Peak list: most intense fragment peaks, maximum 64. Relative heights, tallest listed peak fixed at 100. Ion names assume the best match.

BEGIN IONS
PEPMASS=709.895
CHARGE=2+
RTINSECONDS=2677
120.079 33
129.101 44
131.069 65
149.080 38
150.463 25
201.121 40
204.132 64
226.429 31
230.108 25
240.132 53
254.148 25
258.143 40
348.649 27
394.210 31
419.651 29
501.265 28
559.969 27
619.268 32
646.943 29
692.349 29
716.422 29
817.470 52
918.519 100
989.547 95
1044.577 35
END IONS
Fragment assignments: y2 204.132, y7 716.422, y8 817.470, y9 918.519, y10 989.547, b3 258.143, b6 501.265, y1-H2O 129.101, b3-H2O 240.132, int TV 201.121
Potential peptides:
#1 GTVTAATTTANLIGK (probable, 90%)
PTMs: none
Elemental formula: C60H107N17O22
Calculated mass: 1417.7777 Da
Matched intensity: 53%
Backbone bonds with an ion: 6 of 14
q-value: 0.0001
Observed mass: 1417.775 Da

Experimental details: Taxonomy: Arabidopsis thaliana. enzyme=trypsin. Fragmentation by HCD; spectra measured on Orbitrap Exploris 480.